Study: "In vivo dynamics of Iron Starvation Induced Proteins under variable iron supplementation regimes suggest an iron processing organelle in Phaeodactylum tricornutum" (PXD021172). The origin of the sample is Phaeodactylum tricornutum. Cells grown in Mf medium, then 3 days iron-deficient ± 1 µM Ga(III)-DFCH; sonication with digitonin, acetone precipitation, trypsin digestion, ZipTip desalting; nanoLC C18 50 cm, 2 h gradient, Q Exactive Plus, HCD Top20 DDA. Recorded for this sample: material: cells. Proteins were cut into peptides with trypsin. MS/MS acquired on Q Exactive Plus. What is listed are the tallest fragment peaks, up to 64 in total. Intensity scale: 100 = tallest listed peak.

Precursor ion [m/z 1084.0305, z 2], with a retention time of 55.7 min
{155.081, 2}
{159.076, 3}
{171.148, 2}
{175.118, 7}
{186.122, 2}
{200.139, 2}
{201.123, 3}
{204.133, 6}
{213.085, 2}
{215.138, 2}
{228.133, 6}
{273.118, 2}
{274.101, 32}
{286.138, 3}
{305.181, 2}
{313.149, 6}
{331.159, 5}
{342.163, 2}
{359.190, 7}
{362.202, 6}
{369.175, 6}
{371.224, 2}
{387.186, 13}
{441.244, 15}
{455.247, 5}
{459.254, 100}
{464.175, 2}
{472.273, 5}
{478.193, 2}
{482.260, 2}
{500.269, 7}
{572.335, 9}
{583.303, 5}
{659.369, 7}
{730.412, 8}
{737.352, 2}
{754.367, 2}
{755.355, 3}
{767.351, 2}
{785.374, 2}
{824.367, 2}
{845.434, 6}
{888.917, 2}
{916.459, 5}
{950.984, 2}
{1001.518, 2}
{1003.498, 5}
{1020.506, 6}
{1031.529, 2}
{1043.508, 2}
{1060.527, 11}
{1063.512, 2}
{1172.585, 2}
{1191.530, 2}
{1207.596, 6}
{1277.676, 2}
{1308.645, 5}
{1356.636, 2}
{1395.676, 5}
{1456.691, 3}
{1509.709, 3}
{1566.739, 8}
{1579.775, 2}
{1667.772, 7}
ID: TGDLLTGNSTFGSADASLPGTGK [99%]
Chemical formula: C91H147N25O36
Calculated monoisotopic mass: 2166.0441 Da
Precursor mass error: +1.1 ppm
Intensity explained: 82%
Bond coverage: 20 of 22
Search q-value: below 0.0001
Protein match: subtilisin (PTTT1_LOCUS53705, A0A8J9TFG4)
Protein positions: 577-599
Observed mass: 2166.046 Da
Fragment matches:
204.13 y2+
305.18 y3+
362.20 y4+
459.25 y5+
572.34 y6+
659.37 y7+
730.41 y8+
845.43 y9+
916.46 y10+
1003.50 y11+
1060.53 y12+
1207.60 y13+
1308.65 y14+
1395.68 y15+
1509.71 y16+
755.36 y16++
1566.74 y17+
1667.77 y18+
159.08 b2+
274.10 b3+
387.19 b4+
500.27 b5+
186.12 y2-H2O+
441.24 y5-H2O+
1043.51 y12-NH3+
369.18 b4-H2O+
482.26 b5-H2O+
583.30 b6-H2O+
754.37 b8-H2O+
359.19 a4+
472.27 a5+
155.08 int(PG)
201.12 int(SL)
215.14 int(LT)
273.12 int(TGN)
286.14 int(GDL)
313.15 int(PGTG)